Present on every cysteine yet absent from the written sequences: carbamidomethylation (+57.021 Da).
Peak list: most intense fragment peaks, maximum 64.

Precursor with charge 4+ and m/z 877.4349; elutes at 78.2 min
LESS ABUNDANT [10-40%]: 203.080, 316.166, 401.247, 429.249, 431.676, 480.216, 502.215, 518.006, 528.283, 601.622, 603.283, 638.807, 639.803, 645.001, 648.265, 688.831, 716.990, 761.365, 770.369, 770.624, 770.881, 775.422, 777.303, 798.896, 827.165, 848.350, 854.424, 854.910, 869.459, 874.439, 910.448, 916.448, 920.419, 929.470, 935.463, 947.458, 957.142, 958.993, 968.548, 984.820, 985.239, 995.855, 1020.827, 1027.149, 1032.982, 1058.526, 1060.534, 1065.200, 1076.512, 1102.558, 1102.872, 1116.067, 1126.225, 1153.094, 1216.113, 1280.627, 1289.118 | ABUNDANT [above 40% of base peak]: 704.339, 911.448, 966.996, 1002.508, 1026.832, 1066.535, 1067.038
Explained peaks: 910.448 y15++, 966.996 y16++, 645.001 y16+++, 1002.508 y17++, 1066.535 y18++, 1116.067 y19++, 1216.113 y21++, 1280.627 y22++, 1026.832 y27+++, 316.166 b3+, 429.249 b4+, 704.339 b6+, 761.365 b7+, 947.458 b9+, 1076.512 b10+, 929.470 b9-H2O+, 480.216 int(DLHN), 1067.038 y18++ isotope
Candidates, best first:
  MALIQM[Oxidation]GSVEEAVQALIDLHNHDLGENHHLR | 90%
Mods: oxidation on M6 | Elemental formula: C149H240N46O48S2 | Calculated monoisotopic mass: 3505.7195 Da | Precursor error: -2.6 ppm | Share of listed intensity explained: 44% | Measured neutral mass: 3505.710 Da | Stretches of unproven order: M1-L3, Q5-M6, S8-V9, E11-A12, I17-R31

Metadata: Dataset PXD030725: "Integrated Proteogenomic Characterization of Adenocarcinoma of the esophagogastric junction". Derived from Homo sapiens. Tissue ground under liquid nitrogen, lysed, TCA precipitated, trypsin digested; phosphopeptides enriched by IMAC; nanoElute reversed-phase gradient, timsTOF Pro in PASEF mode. Sample conditions: material: esophagogastric junction tissue. The enzyme used for digestion was trypsin.